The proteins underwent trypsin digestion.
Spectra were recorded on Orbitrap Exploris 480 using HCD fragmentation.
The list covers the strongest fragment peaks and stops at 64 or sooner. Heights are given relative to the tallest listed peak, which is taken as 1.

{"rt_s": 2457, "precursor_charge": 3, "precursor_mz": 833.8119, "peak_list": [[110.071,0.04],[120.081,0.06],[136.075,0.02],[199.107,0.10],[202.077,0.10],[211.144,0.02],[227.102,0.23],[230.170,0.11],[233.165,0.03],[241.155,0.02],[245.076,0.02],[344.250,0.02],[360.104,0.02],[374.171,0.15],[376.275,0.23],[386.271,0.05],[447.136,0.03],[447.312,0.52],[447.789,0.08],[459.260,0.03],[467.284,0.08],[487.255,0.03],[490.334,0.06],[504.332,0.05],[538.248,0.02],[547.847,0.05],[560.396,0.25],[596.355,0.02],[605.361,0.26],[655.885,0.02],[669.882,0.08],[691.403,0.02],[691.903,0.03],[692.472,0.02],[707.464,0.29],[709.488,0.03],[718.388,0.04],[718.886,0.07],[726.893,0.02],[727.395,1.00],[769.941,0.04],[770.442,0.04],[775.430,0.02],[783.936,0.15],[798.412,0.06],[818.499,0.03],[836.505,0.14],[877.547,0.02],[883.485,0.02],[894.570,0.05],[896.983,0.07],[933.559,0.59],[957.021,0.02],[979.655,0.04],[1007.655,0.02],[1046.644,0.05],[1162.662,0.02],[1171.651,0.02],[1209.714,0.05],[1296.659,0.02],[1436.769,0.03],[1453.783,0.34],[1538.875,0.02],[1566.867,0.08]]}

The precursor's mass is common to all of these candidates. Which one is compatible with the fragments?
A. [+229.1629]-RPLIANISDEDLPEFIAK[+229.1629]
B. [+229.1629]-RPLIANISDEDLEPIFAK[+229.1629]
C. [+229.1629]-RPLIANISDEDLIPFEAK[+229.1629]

A ([+229.1629]-RPLIANISDEDLPEFIAK[+229.1629]).

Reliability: 99%
Interpreted peaks: 120.081 imm. F | 199.107 int PE-CO | 211.144 int PL | 227.102 int PE | 230.170 whole tag | 245.076 int DE | 360.104 int DED | 374.171 int PEF | 376.275 y1 | 386.271 b1 | 447.136 int SDED | 447.312 y2 | 447.789 b6 2+ | 467.284 y6 2+ | 487.255 int LPEF | 504.332 b7 2+ | 547.847 b8 2+ | 560.396 y3 | 596.355 b9-H2O 2+ | 605.361 b9 2+ | 669.882 b10 2+ | 707.464 y4 | 709.488 b4 | 718.388 b11-H2O 2+ | 718.886 b11-NH3 2+ | 727.395 b11 2+ | 775.430 b12-NH3 2+ | 783.936 b12 2+ | 818.499 y5-H2O | 836.505 y5 | 877.547 b6-NH3 | 894.570 b6 | 896.983 b14 2+ | 933.559 y6 | 979.655 a7 | 1007.655 b7 | 1046.644 y7 | 1209.714 b9 | 1436.769 b11-NH3 | 1453.783 b11 | 1538.875 a12 | 1566.867 b12